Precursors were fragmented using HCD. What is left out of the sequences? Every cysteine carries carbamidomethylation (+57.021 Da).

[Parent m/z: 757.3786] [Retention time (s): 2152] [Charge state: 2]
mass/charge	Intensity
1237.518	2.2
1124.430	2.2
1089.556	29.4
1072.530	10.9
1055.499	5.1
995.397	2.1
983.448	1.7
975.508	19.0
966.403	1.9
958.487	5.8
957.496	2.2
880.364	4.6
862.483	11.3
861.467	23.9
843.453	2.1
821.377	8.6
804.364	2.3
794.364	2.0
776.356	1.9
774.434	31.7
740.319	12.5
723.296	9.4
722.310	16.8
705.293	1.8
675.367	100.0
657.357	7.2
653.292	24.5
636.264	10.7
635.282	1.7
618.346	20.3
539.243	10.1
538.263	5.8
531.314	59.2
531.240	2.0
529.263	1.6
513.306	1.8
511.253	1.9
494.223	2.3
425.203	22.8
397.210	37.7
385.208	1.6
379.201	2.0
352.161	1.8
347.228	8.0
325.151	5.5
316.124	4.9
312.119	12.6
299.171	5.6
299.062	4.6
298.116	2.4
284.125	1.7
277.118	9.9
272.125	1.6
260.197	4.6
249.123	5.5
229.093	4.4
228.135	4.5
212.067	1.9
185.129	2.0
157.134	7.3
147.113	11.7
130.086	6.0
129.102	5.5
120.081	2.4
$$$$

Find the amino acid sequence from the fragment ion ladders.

With a charge of 2+, the precursor at m/z 757.3786 amounts to 1512.743 Da as a neutral molecule.

y ions in order from the C-terminus, measured from water plus a proton (19.018):
y1 147.113: +128.095 = K
y2 260.197: +113.084 = L/I
y3 347.228: +87.031 = S
y5 531.314: +184.086 = maybe P + S; order not shown
y6 618.346: +87.032 = S
y7 675.367: +57.021 = G
y8 774.434: +99.067 = V
y9 861.467: +87.033 = S
y10 975.508: +114.041 = N
y11 1089.556: +114.048 = N
MH+ minus the last y ion: 424.19 = unidentified residues

In the b series, reading runs from the N-terminus and begins at a proton (1.007):
b ion 312.119: +311.112 = unidentified residues
b ion 425.203: +113.084 = L/I
b ion 539.243: +114.040 = N
b ion 653.292: +114.049 = N
b ion 740.319: +87.027 = S
b ion 983.448: +243.129 = maybe D + K, or R + S; order not shown

Together the steps give [311.112]LNNSVGS[184.086]SLK, with each open stretch written as its mass. L is written for L/I.

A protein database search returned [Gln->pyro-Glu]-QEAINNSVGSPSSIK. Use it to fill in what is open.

The gap of 311.112 is [Gln->pyro-Glu]-QEA, calculated 311.112.
The gap of 184.086 is PS, calculated 184.085.
Total: 1512.742 Da calculated, 1512.743 Da from the precursor.

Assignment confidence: confident
Ions assigned: 675.37 [y7]; 531.31 [y5]; 397.21 [a4]; 774.43 [y8]; 1089.56 [y11]; 653.29 [b6]; 861.47 [y9]; 425.20 [b4]; 618.35 [y6]; 975.51 [y10]; 722.31 [b7-H2O]; 312.12 [b3]; 740.32 [b7]; 147.11 [y1]; 1072.53 [y11-NH3]; 636.26 [b6-NH3]; 539.24 [b5]; 723.30 [b7-NH3]; 821.38 [b8-H2O]; 347.23 [y3]; 157.13 [int AI-CO]; 657.36 [y7-H2O]; 130.09 [y1-NH3]; 958.49 [y10-NH3]; 299.17 [int AIN]; 129.10 [y1-H2O]; 316.12 [int NNS]; 260.20 [y2]; 228.14 [int IN]; 229.09 [int NN]; 298.12 [int NNS-H2O]; 957.50 [y10-H2O]; 843.45 [y9-H2O]; 185.13 [int AI]; 511.25 [a5]; 513.31 [y5-H2O]; 983.45 [b10]; 635.28 [b6-H2O]; 284.13 [a3]; 272.13 [int SPS]; 385.21 [int PSSI]